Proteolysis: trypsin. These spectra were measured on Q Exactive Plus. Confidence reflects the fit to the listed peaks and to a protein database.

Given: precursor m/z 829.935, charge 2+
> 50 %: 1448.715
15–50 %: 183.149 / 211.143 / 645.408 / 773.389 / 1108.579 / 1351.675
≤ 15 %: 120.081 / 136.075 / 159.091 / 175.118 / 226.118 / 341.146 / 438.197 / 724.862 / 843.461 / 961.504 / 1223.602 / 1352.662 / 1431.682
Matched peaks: 175.118 is y1; 645.408 is y5; 961.504 is y8; 1108.579 is y9; 1223.602 is y10; 1448.715 is y13; 724.862 is y13++; 773.389 is y14++; 211.143 is b2; 1431.682 is y13-NH3; 183.149 is a2; 226.118 is int(PGA); 341.146 is int(PGAD); 438.197 is int(PPGAD); 120.081 is immonium F
Candidate peptides:
1. LPPGADFSNDLMLLR: tentative
2. IPPGADFSNDLMLLR: tentative
These differ only by I and L, which have the same mass.
Precursor neutral mass: 1657.855 Da